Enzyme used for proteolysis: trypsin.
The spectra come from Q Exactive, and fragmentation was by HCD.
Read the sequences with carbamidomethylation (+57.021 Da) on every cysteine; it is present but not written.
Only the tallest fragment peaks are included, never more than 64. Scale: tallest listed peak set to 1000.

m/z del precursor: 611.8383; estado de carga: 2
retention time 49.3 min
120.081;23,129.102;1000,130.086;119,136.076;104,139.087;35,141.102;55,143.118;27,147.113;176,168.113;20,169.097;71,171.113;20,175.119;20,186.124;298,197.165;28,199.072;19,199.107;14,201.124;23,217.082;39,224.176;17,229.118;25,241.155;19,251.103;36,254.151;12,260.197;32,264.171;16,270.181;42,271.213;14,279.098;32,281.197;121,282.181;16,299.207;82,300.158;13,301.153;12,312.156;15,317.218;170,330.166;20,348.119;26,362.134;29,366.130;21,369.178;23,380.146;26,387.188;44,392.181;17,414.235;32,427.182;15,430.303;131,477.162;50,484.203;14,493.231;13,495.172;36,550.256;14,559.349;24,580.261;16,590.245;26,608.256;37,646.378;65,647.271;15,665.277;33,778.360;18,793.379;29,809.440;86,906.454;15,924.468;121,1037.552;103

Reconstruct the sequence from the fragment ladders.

The 2+ precursor at m/z 611.8383 corresponds to a neutral mass of 1221.662 Da.

Here is the y series, read from the C-terminus and starting from water plus a proton (19.018):
y1 147.113: +128.095 = K
y2 260.197: +113.084 = L/I
y3 317.218: +57.021 = G
y4 430.303: +113.085 = L/I
y5 559.349: +129.046 = E
y6 646.378: +87.029 = S
y7 809.440: +163.062 = Y
y8 924.468: +115.028 = D
y9 1037.552: +113.084 = L/I
From the final y ion to the full peptide (MH+): 185.12 = maybe G + K; order not shown

The b series goes from the N-terminus, and its starting value is a proton (1.007):
b2 186.124: +185.117 = maybe G + K; order not shown
b3 299.207: +113.083 = L/I
b4 414.235: +115.028 = D
b? 793.379: +379.144 = an open gap
b? 906.454: +113.075 = L/I
Whole peptide (MH+, less water) minus the last b ion: 298.20 = an open gap

Partial sequence: <gap 185.117>LDYSELGLK. L = Leu or Ile.

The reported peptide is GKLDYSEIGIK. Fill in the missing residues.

- GK: calculated 185.116, observed 185.117
Its calculated mass is 1221.661 Da, and the precursor gives 1221.662.

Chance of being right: 0.99
Ions assigned: 129.102 -> y1-H2O, 186.124 -> b2, 147.113 -> y1, 317.218 -> y3, 430.303 -> y4, 281.197 -> b3-H2O, 924.468 -> y8, 130.086 -> y1-NH3, 136.076 -> imm(Y), 1037.552 -> y9, 809.440 -> y7, 299.207 -> b3, 169.097 -> b2-NH3, 646.378 -> y6, 387.188 -> internal SEIG, 217.082 -> internal SE, 251.103 -> internal YS, 495.172 -> internal DYSE, 260.197 -> y2, 279.098 -> internal DY, 414.235 -> b4, 793.379 -> b7, 362.134 -> internal YSE-H2O, 143.118 -> internal IG-CO, 348.119 -> internal DYS-H2O, 380.146 -> internal YSE, 229.118 -> internal LD, 559.349 -> y5, 201.124 -> internal LD-CO, 366.130 -> internal DYS, 171.113 -> internal IG, 330.166 -> internal SEI, 168.113 -> b2-H2O, 199.072 -> internal SE-H2O, 392.181 -> internal LDY, 282.181 -> b3-NH3, 312.156 -> internal SEI-H2O, 906.454 -> b8, 271.213 -> a3, 300.158 -> internal EIG, 493.231 -> internal YSEI